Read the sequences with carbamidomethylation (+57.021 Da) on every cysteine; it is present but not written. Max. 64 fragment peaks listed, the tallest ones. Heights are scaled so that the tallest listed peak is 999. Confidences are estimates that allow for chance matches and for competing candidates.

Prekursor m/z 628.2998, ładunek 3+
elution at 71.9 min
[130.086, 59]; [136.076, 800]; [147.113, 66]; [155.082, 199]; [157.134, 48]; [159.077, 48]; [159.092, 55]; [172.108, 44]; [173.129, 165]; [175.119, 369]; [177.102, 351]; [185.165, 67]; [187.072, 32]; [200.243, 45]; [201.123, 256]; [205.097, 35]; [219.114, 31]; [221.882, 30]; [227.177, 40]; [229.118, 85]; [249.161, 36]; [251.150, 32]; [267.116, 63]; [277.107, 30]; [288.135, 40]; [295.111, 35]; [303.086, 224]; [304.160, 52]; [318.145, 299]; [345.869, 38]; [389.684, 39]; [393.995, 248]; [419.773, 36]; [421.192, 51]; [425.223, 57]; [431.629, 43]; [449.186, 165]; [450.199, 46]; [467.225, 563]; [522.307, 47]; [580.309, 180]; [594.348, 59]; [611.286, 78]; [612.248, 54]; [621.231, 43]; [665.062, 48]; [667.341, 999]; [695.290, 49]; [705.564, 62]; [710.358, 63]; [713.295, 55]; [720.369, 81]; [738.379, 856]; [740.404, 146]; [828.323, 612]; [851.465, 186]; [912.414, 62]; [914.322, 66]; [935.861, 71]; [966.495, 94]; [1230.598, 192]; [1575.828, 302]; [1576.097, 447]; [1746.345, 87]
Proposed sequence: GFPGYMYTDLASIYER
Match confidence: 90%
Competing matches: none in contention
Modified residues: none
Formula: C87H123N19O26S
Calculated monoisotopic mass: 1881.8607 Da
Mass error: +8.9 ppm
Bond coverage: 10 of 15
From protein: Vacuolar proton pump subunit B (G4LWA8)
Position in protein: 302-317
Species: Schistosoma mansoni
Observed mass: 1881.878 Da
Residues whose order the peaks leave open: G1-F2, P3-M6, Y7-T8
Peak annotations: 136.076 -> imm. Y; 155.082 -> int. PG; 159.077 -> int. AS; 173.129 -> int. SI-CO; 175.119 -> y1; 177.102 -> a2; 201.123 -> int. SI; 205.097 -> b2; 229.118 -> int. DL; 267.116 -> int. YM-CO; 295.111 -> int. YM; 304.160 -> y2; 318.145 -> int. PGY; 449.186 -> int. PGYM; 450.199 -> y3-NH3; 467.225 -> y3; 580.309 -> y4; 612.248 -> int. PGYMY; 667.341 -> y5; 713.295 -> int. PGYMYT; 720.369 -> y6-H2O; 738.379 -> y6; 851.465 -> y7; 966.495 -> y8; 1230.598 -> y10

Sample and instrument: This sample is of Schistosoma mansoni origin. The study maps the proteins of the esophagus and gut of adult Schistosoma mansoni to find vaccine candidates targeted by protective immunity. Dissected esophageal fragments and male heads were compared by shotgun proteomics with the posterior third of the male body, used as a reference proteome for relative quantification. Recorded for this sample: material: esophageal fragment; time: adult, 45 days after mouse infection. Proteins were cut into peptides with trypsin.